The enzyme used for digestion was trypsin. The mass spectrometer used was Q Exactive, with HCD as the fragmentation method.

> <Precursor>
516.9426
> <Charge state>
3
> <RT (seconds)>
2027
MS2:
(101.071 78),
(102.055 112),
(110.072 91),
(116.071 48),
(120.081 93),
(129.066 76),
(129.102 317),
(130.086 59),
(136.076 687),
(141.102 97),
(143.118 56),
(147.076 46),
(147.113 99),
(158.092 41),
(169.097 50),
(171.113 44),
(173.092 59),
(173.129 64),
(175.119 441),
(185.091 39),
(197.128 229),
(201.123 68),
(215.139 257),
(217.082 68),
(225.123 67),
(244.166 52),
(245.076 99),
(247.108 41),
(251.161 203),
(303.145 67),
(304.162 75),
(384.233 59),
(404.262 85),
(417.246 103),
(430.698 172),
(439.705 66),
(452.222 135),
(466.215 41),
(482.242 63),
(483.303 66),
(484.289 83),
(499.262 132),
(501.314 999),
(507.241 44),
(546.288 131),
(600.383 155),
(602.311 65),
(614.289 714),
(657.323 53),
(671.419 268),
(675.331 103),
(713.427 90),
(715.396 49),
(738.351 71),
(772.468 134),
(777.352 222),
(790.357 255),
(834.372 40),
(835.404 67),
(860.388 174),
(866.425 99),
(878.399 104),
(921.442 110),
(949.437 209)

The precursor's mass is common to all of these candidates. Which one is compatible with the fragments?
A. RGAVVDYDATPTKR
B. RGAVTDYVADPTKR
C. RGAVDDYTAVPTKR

Candidate C. Matched b and y ions: 6 for A, 5 for B and 14 for C.

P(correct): 99%
Assignments:
int. GA-CO: 101.071
int. GA: 129.066
imm. Y: 136.076
int. AV-CO: 143.118
y1-NH3: 158.092
int. AV: 171.113
int. TA: 173.092
y1: 175.119
int. VP: 197.128
y4++: 251.161
b4: 384.233
y3: 404.262
b8-H2O++: 430.698
b8++: 439.705
b9-H2O++: 466.215
y4-H2O: 483.303
y4-NH3: 484.289
b5: 499.262
y4: 501.314
y5: 600.383
b6: 614.289
y6: 671.419
y7: 772.468
b7: 777.352
b8-H2O: 860.388
b8: 878.399
a9: 921.442
b9: 949.437